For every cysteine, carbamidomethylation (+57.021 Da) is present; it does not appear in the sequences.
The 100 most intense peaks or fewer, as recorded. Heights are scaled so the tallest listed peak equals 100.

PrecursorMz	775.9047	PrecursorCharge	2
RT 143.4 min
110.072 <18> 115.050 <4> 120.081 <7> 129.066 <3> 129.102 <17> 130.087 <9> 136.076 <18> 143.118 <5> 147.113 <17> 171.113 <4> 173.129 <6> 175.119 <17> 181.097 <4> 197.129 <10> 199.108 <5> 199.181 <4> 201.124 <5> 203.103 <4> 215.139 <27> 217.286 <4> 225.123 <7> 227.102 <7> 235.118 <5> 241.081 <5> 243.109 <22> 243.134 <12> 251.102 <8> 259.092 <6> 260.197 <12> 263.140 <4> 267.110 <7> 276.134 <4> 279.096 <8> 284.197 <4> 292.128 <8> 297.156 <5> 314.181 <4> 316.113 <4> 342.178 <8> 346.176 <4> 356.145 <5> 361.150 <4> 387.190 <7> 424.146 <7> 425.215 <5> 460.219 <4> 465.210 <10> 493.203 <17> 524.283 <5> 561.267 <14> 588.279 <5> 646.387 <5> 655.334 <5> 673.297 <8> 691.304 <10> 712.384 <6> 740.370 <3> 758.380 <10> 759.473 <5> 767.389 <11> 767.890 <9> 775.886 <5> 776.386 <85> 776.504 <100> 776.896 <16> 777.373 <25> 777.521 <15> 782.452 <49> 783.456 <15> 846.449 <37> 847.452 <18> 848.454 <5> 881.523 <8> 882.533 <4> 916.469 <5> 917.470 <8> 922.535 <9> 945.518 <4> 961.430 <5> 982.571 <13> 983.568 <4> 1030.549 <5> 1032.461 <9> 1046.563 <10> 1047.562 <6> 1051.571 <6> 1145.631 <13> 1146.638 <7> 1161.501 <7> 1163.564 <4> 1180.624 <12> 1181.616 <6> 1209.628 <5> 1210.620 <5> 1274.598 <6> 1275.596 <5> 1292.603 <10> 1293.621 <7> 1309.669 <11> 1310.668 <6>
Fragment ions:
115.050	b(2)
136.076	immonium Y
175.119	y(1)
243.109	b(3)
314.181	a(4)
342.178	b(4)
588.279	b(6)-18
767.389	precursor-17^2
767.890	precursor-17^2 M+1
782.452	y(8)-64
783.456	y(8)-64 M+1
846.449	y(8)
847.452	y(8) M+1
848.454	y(8) M+2
881.523	y(9)-64
882.533	y(9)-64 M+1
945.518	y(9)
982.571	y(10)-64
983.568	y(10)-64 M+1
1046.563	y(10)
1047.562	y(10) M+1
1145.631	y(11)-64
1146.638	y(11)-64 M+1
1209.628	y(11)
Proposed peptide: GGQVYTVPVGGM[Oxidation]LTR, probability 99%
Calculated monoisotopic mass: 1549.7923 Da
From protein: Proteasome subunit beta (psmb6, O57332)
Location: 131-145
Taxon: Danio rerio
Precursor neutral mass: 1549.795 Da

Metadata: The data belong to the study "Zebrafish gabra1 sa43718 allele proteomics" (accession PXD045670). The origin of the sample is Danio rerio. Conditions of this sample: material: whole brain homogenate. Proteins were subjected to digestion with trypsin. Measurements were performed with Q Exactive as the instrument.